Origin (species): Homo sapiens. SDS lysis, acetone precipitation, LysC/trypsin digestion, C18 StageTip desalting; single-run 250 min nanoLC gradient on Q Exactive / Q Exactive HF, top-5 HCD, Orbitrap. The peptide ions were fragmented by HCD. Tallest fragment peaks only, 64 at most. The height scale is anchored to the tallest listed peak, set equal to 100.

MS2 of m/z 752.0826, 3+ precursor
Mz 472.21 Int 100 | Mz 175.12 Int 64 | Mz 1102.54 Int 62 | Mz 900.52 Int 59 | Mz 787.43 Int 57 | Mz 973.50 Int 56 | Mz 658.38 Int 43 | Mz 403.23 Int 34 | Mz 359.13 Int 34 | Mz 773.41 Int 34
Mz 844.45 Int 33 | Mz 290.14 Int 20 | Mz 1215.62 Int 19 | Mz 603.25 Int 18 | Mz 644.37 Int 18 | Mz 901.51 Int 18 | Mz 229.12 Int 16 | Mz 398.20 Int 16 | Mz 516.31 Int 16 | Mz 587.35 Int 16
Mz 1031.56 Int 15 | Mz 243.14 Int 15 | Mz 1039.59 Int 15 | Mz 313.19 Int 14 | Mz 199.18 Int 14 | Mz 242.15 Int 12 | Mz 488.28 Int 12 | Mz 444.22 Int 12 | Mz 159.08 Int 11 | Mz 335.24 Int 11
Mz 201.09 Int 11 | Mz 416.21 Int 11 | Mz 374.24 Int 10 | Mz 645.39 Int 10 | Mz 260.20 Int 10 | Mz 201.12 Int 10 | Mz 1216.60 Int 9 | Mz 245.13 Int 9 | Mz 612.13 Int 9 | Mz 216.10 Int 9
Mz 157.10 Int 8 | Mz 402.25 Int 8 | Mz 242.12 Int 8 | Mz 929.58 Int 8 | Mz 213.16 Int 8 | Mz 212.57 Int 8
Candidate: GTTGVVVLAGALLEEAEQLLDR
Match confidence: 99%
Not ruled out: none found
Elemental formula: C98H168N26O34
Calculated mass: 2253.2216 Da
Precursor error: +1.9 ppm
Intensity explained: 49%
Cleavages seen: 12 of 21
Protein: T-complex protein 1 subunit epsilon (CCT5, P48643)
Protein positions: 105-126
Species: Homo sapiens
Observed mass: 2253.226 Da
Fragment ions: 157.10: int. GV; 159.08: b2; 175.12: y1; 201.09: int. EA; 201.12: int. LD-CO; 213.16: int. VL; 229.12: int. LD; 242.12: b3-H2O; 242.15: int. QL; 243.14: int. LE; 290.14: y2; 313.19: int. LAGA; 398.20: b5-H2O; 403.23: y3; 416.21: b5; 516.31: y4; 644.37: y5; 773.41: y6; 844.45: y7; 973.50: y8; 1102.54: y9; 1215.62: y10